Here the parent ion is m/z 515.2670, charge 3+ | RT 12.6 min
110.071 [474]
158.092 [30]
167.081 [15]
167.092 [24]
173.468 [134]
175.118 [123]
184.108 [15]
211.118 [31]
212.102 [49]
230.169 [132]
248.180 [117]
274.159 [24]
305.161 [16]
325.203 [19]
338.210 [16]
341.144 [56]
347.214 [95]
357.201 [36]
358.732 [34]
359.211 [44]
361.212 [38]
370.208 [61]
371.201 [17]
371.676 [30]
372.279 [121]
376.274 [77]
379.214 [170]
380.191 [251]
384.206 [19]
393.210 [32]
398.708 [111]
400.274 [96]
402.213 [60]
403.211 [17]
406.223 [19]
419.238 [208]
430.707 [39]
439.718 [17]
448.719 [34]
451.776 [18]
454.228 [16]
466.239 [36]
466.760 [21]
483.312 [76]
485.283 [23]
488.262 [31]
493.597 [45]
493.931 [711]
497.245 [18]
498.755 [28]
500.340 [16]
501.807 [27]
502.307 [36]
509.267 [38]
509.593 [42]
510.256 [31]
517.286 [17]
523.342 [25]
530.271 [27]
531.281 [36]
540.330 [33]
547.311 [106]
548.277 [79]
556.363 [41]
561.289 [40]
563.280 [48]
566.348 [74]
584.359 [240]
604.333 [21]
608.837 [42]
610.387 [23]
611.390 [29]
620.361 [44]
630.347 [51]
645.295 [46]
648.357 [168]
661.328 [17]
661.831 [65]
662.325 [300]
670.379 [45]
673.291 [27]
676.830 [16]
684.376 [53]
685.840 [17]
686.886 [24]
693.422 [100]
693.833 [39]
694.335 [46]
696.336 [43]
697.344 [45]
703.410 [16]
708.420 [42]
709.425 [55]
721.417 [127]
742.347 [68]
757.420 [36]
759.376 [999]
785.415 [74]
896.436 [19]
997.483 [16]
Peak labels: 175.12 (y1 +R), 419.24 (y3 +PF), 548.28 (y4 +E), 662.33 (y5 +N), 759.38 (y6 +P), 380.19 (y6++), 896.44 (y7 +H), 448.72 (y7++), 997.48 (y8 +T), 400.27 (b2 +(+229.16)-GI), 547.31 (b3 +M(+15.99)), 648.36 (b4 +T), 785.42 (b5 +H), 393.21 (b5++), 498.76 (b7++ +PN), 563.28 (b8++ +E), 158.09 (y1-NH3), 305.16 (y2-NH3), 402.21 (y3-NH3), 530.27 (y4-H2O), 645.30 (y5-NH3), 742.35 (y6-NH3), 371.68 (y6-NH3++), 439.72 (y7-H2O++), 483.31 (b3-CH4SO), 584.36 (b4-CH4SO), 630.35 (b4-H2O), 721.42 (b5-CH4SO), 384.21 (b5-H2O++), 676.83 (b10-NH3++), 372.28 (a2), 620.36 (a4), 757.42 (a5), 493.93 (precursor-CH4SO+++), 509.27 (precursor-H2O+++), 509.59 (precursor-NH3+++), 184.11 (PN-CO internal), 212.10 (PN internal), 341.14 (PNE internal), 110.07 (H immonium), 230.17 (whole tag)
Ranking:
1. (+229.16)-GIM(+15.99)THPNEPFR, 99%
Mods: a TMT 6/10/11-plex tag on the N-terminus and oxidation on M3
Chemical formula: C65[13C]4H107N18[15N]O19S
Theoretical neutral mass: 1542.7816 Da
Bond coverage: 8 of 10
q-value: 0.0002
From protein: TUG ubiquitin-like domain-containing protein (CTHT_0054180, G0SBN2)
Position in protein: 343-353
Taxon: Chaetomium thermophilum
Measured neutral mass: 1542.779 Da

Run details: Organism: Thermochaetoides thermophila. Conditions of this sample: strain: CGMCC 3.17990; material: mycelium; medium: CCM medium; time: 3 days growth; temperature: 30, 50 and 55 °C mixed in one TMT set; fraction: 10. Protease used: trypsin. Fragment spectra were generated by HCD and measured on Q Exactive Plus.